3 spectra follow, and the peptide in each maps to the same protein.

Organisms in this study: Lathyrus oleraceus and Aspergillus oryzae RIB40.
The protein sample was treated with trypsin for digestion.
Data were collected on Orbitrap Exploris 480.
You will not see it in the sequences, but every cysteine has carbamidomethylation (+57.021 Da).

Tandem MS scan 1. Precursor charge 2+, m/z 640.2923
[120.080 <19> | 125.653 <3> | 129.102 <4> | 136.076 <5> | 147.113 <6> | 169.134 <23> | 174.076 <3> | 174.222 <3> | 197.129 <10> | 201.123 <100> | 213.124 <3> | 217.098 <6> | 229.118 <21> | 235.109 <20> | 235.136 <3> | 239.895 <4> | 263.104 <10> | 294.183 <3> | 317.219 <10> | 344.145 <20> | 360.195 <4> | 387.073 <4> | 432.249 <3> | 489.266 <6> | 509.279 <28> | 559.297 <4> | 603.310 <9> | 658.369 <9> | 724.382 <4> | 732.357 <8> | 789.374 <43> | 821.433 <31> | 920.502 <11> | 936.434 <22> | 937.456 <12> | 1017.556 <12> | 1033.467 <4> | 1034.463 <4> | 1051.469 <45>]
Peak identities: y1+ (147.113); y3+ (317.219); y4+ (432.249); y5+ (489.266); y6+ (603.310); y7+ (732.357); y8+ (789.374); y9+ (936.434); y10+ (1051.469); b2+ (229.118); b3+ (344.145); y1-H2O+ (129.102); y10-H2O+ (1033.467); a2+ (201.123); internal DF-CO (235.109); internal DF (263.104); immonium F (120.080); y10-H2O+ isotope (1034.463)
Suggested sequence: DIDFGENGDGIK (prob. 99%)

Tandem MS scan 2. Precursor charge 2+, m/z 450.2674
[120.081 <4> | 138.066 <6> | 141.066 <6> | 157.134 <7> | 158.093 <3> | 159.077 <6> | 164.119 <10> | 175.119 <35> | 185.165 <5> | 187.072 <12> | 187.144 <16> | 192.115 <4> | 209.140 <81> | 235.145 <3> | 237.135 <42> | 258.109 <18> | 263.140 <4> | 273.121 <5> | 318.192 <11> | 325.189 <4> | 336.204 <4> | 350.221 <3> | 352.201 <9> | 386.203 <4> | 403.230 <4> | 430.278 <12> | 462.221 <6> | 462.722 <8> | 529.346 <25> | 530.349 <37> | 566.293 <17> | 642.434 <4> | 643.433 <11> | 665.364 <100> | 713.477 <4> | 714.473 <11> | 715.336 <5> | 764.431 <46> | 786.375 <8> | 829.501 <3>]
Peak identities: y1+ (175.119); y4+ (430.278); y5+ (529.346); y6+ (642.434); b2+ (187.072); b3+ (258.109); y1-NH3+ (158.093); a2+ (159.077)
Suggested sequence: ADAIVAAIR (prob. 99%)

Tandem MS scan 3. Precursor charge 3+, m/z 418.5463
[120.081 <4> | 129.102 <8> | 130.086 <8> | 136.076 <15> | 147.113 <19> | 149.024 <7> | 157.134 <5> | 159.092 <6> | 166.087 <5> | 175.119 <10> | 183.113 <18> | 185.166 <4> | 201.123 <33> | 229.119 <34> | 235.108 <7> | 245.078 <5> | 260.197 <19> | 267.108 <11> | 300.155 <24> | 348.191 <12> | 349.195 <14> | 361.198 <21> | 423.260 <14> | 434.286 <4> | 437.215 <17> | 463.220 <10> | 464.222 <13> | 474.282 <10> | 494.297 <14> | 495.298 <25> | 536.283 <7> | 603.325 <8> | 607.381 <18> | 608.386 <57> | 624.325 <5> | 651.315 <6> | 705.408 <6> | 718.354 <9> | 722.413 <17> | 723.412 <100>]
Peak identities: y1+ (175.119); y2+ (361.198); y3+ (474.282); y4+ (603.325); y5+ (718.354); b2+ (267.108); b4+ (437.215); b5+ (536.283); b6+ (651.315); immonium W (159.092)
Suggested sequence: HELGVDEIWR (prob. 99%)
Further peaks fit a co-eluting peptide: LDLAYIK, 2+, precursor 418.25. Ions: y1+ (147.113); b2+ (229.119); y2+ (260.197); y3+ (423.260); y4+ (494.297); y5+ (607.381); y6+ (722.413)

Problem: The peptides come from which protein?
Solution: adenosine deaminase (AO090011000062, Q2U1E5, Aspergillus oryzae).

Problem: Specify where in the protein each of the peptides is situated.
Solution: ADAIVAAIR (63-71), HELGVDEIWR (227-236), DIDFGENGDGIK (535-546).

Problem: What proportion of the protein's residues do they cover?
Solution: They account for 31 of the protein's 577 residues (5%).